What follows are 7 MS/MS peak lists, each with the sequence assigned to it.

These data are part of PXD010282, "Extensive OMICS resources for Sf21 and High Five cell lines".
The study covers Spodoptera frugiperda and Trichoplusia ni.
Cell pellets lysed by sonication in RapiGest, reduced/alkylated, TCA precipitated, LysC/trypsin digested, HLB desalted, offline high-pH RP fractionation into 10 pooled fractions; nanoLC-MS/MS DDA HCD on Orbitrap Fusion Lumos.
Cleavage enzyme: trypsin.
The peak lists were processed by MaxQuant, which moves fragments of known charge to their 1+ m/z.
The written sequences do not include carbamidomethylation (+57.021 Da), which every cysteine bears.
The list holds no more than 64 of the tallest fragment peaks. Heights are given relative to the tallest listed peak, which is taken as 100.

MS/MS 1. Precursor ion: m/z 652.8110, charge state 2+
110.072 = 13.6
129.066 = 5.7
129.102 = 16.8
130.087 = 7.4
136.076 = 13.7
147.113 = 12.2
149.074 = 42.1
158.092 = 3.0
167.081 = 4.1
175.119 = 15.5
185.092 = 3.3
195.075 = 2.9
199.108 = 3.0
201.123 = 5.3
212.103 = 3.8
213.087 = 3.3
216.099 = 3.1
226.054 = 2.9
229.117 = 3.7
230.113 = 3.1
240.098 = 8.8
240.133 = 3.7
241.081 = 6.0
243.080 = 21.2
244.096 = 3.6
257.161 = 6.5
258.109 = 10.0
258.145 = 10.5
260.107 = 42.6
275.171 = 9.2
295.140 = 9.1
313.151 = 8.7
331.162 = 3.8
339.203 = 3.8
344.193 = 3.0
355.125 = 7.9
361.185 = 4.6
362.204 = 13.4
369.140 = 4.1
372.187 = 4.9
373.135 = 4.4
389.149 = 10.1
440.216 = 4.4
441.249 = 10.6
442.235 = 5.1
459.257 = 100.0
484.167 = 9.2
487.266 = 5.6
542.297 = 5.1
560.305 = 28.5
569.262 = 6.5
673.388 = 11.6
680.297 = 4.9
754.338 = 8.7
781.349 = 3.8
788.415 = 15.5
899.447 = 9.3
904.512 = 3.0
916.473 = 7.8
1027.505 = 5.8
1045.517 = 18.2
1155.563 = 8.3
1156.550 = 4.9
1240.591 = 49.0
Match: MQEQDITPSQK
Assignment confidence: high
Modifications: none
Error: -0.3 ppm
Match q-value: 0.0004
Residues the ladder does not order: M1-Q2
Fragment ions: {"147.113": "y1 +K", "275.171": "y2 +Q", "362.204": "y3 +S", "459.257": "y4 +P", "560.305": "y5 +T", "673.388": "y6 +I", "788.415": "y7 +D", "916.473": "y8 +Q", "1045.517": "y9 +E", "260.107": "b2 +MQ", "389.149": "b3 +E", "129.102": "y1-H2O", "130.087": "y1-NH3", "257.161": "y2-H2O", "258.145": "y2-NH3", "344.193": "y3-H2O", "441.249": "y4-H2O", "542.297": "y5-H2O", "899.447": "y8-NH3", "1027.505": "y9-H2O", "1155.563": "y10-H2O", "1156.550": "y10-NH3", "243.080": "b2-NH3", "167.081": "int PS-H2O", "185.092": "int PS", "199.108": "int TP", "201.123": "int DI-CO", "216.099": "int SQ", "229.117": "int DI", "230.113": "int QE-CO", "240.098": "int QE-H2O", "258.109": "int QE", "295.140": "int PSQ-H2O", "313.151": "int PSQ", "355.125": "int EQD-H2O", "373.135": "int EQD"}

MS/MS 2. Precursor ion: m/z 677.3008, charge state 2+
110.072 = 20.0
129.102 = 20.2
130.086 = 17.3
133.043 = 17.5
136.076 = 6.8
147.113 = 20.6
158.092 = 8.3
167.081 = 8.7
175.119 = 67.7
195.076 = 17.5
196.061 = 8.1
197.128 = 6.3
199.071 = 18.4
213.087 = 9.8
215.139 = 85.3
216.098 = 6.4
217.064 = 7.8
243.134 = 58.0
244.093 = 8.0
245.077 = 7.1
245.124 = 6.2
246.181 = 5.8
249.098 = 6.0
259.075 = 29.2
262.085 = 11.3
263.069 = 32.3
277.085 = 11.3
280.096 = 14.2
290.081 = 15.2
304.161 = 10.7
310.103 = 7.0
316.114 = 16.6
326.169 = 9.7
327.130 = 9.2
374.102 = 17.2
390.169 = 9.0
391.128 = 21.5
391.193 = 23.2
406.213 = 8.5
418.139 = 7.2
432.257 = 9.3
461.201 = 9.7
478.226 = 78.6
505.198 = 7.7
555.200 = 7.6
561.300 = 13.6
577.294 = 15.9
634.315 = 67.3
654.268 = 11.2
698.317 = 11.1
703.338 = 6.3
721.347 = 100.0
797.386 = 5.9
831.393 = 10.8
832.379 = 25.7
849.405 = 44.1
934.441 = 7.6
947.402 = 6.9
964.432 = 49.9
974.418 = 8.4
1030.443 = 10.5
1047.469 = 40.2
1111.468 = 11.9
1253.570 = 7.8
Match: LEM[Oxidation]DQSGVSSER
Assignment confidence: high
Modifications: oxidation on M3
Error: -0.6 ppm
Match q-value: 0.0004
Residues the ladder does not order: L1-E2
Fragment ions: {"175.119": "y1 +R", "304.161": "y2 +E", "391.193": "y3 +S", "478.226": "y4 +S", "577.294": "y5 +V", "634.315": "y6 +G", "721.347": "y7 +S", "849.405": "y8 +Q", "964.432": "y9 +D", "1111.468": "y10 +M[Oxidation]", "243.134": "b2 +LE", "390.169": "b3 +M[Oxidation]", "505.198": "b4 +D", "158.092": "y1-NH3", "461.201": "y4-NH3", "703.338": "y7-H2O", "831.393": "y8-H2O", "832.379": "y8-NH3", "947.402": "y9-NH3", "1047.469": "y10-CH4SO", "326.169": "b3-CH4SO", "215.139": "a2", "216.098": "int QS", "244.093": "int DQ", "259.075": "int EM[Oxidation]-H2O", "263.069": "int M[Oxidation]D", "277.085": "int EM[Oxidation]", "391.128": "int M[Oxidation]DQ"}

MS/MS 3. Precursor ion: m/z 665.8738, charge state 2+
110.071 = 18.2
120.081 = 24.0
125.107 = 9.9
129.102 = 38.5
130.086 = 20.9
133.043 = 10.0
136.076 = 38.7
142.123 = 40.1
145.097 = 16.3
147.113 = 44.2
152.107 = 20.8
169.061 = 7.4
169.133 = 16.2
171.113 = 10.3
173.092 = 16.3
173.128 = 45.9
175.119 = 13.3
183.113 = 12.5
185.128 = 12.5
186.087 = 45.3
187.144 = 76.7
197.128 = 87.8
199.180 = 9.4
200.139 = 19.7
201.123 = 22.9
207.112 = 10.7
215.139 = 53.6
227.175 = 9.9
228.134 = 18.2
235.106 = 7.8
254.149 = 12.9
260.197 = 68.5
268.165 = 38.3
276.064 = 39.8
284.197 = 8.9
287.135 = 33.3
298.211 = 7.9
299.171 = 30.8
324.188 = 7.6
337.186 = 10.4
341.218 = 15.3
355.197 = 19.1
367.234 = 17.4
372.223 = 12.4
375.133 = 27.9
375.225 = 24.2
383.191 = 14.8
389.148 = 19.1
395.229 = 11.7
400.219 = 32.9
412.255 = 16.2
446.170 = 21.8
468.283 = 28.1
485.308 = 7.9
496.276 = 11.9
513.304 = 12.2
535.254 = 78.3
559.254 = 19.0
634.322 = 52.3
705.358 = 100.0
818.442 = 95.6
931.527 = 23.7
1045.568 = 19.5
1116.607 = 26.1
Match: LTANLLAVCDIK
Assignment confidence: high
Modifications: only the fixed ones
Error: +0.3 ppm
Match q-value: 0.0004
Organism: Spodoptera frugiperda
Residues the ladder does not order: L1-T2
Fragment ions: {"147.113": "y1 +K", "260.197": "y2 +I", "375.225": "y3 +D", "535.254": "y4 +C", "634.322": "y5 +V", "705.358": "y6 +A", "818.442": "y7 +L", "931.527": "y8 +L", "1045.568": "y9 +N", "1116.607": "y10 +A", "215.139": "b2 +LT", "400.219": "b4 +AN", "513.304": "b5 +L", "129.102": "y1-H2O", "130.086": "y1-NH3", "197.128": "b2-H2O", "268.165": "b3-H2O", "383.191": "b4-NH3", "496.276": "b5-NH3", "187.144": "a2", "372.223": "a4", "485.308": "a5", "145.097": "int TA-CO", "171.113": "int AV", "173.092": "int TA", "185.128": "int LA", "186.087": "int AN", "199.180": "int LL-CO", "200.139": "int NL-CO", "227.175": "int LL", "228.134": "int NL", "276.064": "int CD", "284.197": "int LAV", "287.135": "int TAN", "298.211": "int LLA", "299.171": "int ANL", "341.218": "int NLL", "375.133": "int VCD", "389.148": "int CDI", "412.255": "int ANLL", "446.170": "int AVCD", "133.043": "immonium C(cam)"}

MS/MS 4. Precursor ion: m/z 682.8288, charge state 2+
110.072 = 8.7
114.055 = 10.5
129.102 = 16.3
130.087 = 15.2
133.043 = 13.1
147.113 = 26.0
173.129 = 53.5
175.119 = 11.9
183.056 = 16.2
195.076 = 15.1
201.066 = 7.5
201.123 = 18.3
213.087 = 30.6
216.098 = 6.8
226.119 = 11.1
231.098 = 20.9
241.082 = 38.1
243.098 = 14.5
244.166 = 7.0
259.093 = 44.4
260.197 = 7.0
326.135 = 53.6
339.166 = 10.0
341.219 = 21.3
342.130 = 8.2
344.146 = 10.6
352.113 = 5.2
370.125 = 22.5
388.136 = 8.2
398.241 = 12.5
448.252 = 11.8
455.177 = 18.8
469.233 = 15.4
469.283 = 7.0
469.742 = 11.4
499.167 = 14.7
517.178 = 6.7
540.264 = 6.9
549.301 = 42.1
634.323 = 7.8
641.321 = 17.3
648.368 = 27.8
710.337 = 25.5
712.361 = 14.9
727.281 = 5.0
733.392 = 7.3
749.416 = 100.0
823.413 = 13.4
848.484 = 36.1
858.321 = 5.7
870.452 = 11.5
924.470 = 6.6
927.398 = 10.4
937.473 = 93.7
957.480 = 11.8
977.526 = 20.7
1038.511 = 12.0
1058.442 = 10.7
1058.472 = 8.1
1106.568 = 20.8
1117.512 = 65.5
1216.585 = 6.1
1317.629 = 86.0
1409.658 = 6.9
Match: EEEEVTVTSSVR
Assignment confidence: high
Modifications: none
Error: -2.7 ppm
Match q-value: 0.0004
Residues the ladder does not order: S9-V11
Fragment ions: {"175.119": "y1 +R", "448.252": "y4 +SSV", "549.301": "y5 +T", "648.368": "y6 +V", "749.416": "y7 +T", "848.484": "y8 +V", "977.526": "y9 +E", "1106.568": "y10 +E", "259.093": "b2 +EE", "388.136": "b3 +E", "517.178": "b4 +E", "241.082": "b2-H2O", "370.125": "b3-H2O", "499.167": "b4-H2O", "231.098": "a2"}

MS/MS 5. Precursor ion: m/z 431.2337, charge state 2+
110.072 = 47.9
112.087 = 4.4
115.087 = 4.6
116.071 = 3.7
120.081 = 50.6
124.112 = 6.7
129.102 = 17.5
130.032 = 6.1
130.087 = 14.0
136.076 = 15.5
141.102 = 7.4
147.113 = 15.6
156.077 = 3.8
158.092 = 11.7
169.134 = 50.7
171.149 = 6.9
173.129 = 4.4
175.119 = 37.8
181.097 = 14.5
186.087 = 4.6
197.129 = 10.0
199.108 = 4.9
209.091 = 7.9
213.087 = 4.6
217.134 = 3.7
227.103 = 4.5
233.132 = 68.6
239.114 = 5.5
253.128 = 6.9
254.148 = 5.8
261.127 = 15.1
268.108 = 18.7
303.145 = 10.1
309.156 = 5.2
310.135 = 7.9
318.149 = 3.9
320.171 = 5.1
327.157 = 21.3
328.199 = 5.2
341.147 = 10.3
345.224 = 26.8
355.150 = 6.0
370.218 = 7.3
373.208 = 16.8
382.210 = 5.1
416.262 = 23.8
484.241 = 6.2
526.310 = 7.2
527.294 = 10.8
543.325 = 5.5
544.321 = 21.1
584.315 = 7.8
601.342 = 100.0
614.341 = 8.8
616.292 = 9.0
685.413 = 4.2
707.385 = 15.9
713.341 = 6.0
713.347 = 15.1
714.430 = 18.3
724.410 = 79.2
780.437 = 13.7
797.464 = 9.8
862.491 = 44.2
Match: M[Oxidation]LGQAGLR
Assignment confidence: high
Modifications: oxidation on M1
Error: -1.1 ppm
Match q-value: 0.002
Organism: Spodoptera frugiperda
Residues the ladder does not order: G6-L7
Fragment ions: {"175.119": "y1 +R", "345.224": "y3 +GL", "416.262": "y4 +A", "544.321": "y5 +Q", "601.342": "y6 +G", "714.430": "y7 +L", "261.127": "b2 +M[Oxidation]L", "318.149": "b3 +G", "158.092": "y1-NH3", "328.199": "y3-NH3", "527.294": "y5-NH3", "584.315": "y6-NH3", "197.129": "b2-CH4SO", "254.148": "b3-CH4SO", "382.210": "b4-CH4SO", "233.132": "a2", "112.087": "immonium R-NH3"}

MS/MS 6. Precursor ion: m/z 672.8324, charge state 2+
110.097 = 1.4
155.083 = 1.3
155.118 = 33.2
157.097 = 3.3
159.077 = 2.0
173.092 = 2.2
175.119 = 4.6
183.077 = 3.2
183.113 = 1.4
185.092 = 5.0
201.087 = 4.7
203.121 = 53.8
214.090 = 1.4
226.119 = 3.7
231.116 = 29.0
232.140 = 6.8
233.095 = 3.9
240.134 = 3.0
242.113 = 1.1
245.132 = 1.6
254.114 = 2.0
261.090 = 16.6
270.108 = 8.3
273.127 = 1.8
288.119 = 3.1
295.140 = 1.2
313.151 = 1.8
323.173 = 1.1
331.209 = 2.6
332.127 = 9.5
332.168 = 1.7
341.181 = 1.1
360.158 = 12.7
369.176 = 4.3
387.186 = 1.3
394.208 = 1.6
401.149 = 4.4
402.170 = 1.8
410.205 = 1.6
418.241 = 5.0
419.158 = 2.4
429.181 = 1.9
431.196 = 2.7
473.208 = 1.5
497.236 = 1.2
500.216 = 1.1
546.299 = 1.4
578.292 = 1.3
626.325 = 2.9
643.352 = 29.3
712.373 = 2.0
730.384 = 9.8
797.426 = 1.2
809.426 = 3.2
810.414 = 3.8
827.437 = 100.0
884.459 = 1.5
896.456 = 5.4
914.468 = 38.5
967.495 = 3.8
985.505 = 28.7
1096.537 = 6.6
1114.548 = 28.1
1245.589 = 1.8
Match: VMEASPSPQSVGR
Assignment confidence: high
Modifications: none
Error: -0.1 ppm
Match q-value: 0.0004
Residues the ladder does not order: none
Fragment ions: {"175.119": "y1 +R", "232.140": "y2 +G", "331.209": "y3 +V", "418.241": "y4 +S", "546.299": "y5 +Q", "643.352": "y6 +P", "730.384": "y7 +S", "827.437": "y8 +P", "914.468": "y9 +S", "985.505": "y10 +A", "1114.548": "y11 +E", "1245.589": "y12 +M", "231.116": "b2 +VM", "360.158": "b3 +E", "431.196": "b4 +A", "626.325": "y6-NH3", "712.373": "y7-H2O", "809.426": "y8-H2O", "810.414": "y8-NH3", "896.456": "y9-H2O", "967.495": "y10-H2O", "1096.537": "y11-H2O", "500.216": "b5-H2O", "203.121": "a2", "332.168": "a3", "157.097": "int VG", "159.077": "int AS", "173.092": "int EA-CO", "183.077": "int EA-H2O", "185.092": "int SP", "201.087": "int EA", "226.119": "int PQ", "233.095": "int ME-CO", "261.090": "int ME", "270.108": "int EAS-H2O", "288.119": "int EAS", "295.140": "int SPQ-H2O", "313.151": "int SPQ", "332.127": "int MEA", "369.176": "int SPSP", "410.205": "int PSPQ", "419.158": "int MEAS", "497.236": "int PSPQS"}

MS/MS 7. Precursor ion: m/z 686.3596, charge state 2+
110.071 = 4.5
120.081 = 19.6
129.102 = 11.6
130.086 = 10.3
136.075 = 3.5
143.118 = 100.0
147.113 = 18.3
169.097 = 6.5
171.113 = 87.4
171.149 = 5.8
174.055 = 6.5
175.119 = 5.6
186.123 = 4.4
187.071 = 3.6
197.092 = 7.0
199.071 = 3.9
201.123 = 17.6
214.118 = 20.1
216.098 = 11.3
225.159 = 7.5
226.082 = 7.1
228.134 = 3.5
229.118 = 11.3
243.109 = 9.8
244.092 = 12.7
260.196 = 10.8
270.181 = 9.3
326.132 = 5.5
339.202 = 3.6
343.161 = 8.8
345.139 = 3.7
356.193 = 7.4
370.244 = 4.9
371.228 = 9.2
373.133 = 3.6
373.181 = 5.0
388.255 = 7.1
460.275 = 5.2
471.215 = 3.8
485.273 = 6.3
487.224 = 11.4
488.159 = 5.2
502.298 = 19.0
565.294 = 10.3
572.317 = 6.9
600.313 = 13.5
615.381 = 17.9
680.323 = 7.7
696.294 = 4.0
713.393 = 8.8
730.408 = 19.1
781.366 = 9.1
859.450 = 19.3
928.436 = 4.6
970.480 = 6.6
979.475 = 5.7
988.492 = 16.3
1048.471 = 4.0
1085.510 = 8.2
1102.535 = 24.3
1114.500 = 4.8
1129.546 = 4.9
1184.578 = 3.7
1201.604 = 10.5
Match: AVVNEEDLNQLK
Assignment confidence: high
Modifications: none
Error: +0.4 ppm
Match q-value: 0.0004
Organism: Spodoptera frugiperda
Residues the ladder does not order: A1-V2
Fragment ions: {"147.113": "y1 +K", "260.196": "y2 +L", "388.255": "y3 +Q", "502.298": "y4 +N", "615.381": "y5 +L", "730.408": "y6 +D", "859.450": "y7 +E", "988.492": "y8 +E", "1102.535": "y9 +N", "1201.604": "y10 +V", "171.113": "b2 +AV", "270.181": "b3 +V", "129.102": "y1-H2O", "130.086": "y1-NH3", "370.244": "y3-H2O", "371.228": "y3-NH3", "485.273": "y4-NH3", "970.480": "y8-H2O", "1085.510": "y9-NH3", "1184.578": "y10-NH3", "143.118": "a2", "186.123": "int VN-CO", "201.123": "int DL-CO", "214.118": "int VN", "216.098": "int NE-CO", "226.082": "int NE-H2O", "228.134": "int LN", "229.118": "int DL", "243.109": "int NQ", "244.092": "int NE", "343.161": "int VNE", "356.193": "int LNQ", "373.133": "int NEE", "471.215": "int DLNQ", "488.159": "int NEED"}